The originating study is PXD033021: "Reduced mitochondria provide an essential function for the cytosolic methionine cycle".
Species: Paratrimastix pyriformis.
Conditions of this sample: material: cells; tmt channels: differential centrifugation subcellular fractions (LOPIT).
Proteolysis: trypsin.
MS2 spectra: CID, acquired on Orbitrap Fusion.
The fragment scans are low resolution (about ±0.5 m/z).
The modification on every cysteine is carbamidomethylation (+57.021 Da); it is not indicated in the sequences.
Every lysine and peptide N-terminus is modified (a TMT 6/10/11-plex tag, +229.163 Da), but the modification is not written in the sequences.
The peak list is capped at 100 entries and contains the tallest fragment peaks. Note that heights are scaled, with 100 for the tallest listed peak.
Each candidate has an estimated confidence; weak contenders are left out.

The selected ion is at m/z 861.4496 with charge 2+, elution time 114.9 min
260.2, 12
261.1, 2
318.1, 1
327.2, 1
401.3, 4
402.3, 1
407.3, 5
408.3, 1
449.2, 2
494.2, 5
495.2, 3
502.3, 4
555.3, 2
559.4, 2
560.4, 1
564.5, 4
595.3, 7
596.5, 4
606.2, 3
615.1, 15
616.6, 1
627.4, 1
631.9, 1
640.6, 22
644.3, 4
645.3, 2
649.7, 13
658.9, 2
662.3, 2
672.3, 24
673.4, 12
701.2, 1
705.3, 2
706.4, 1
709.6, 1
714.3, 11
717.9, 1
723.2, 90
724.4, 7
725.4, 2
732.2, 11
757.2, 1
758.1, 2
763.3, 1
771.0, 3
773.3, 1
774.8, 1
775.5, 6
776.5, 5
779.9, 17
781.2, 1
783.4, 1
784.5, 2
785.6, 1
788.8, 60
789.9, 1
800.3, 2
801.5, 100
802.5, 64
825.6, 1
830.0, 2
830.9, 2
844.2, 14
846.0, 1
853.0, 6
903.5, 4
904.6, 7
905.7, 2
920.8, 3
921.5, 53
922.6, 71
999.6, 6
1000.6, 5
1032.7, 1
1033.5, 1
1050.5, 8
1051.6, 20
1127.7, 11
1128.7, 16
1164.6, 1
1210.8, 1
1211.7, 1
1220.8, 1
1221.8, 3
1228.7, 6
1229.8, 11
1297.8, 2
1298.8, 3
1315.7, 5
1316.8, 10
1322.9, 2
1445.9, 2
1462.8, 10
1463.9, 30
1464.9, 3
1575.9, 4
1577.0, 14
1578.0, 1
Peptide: GNTGLEPTQTSFLQ
Est. probability: 0.99
Other contenders: none
Elemental formula: C72[13C]4H121N18[15N]O26 | Mass error: +0.7 ppm | Share of listed intensity explained: 51% | Protein: 60S acidic ribosomal protein P0 (PAPYR_723, A0ABQ8UW67) | Protein positions: 129-142 | Organism: Paratrimastix pyriformis | Peptide ends: one end was not made by the enzyme
Fragment annotation: 260.2: y2+, 401.3: b2+, 402.3: b2+ M+1, 407.3: y3+, 408.3: y3+ M+1, 494.2: y4+, 502.3: b3+, 559.4: b4+, 595.3: y5+, 644.3: a5+, 672.3: b5+, 673.4: b5+ M+1, 723.2: y6+, 724.4: y6+ M+1, 801.5: b6+, 802.5: b6+ M+1, 903.5: y8-H2O+, 904.6: y8-NH3+, 905.7: y8-NH3+ M+1, 921.5: y8+, 999.6: b8+, 1050.5: y9+, 1127.7: b9+, 1228.7: b10+, 1298.8: b11-NH3+, 1315.7: b11+, 1462.8: b12+, 1575.9: b13+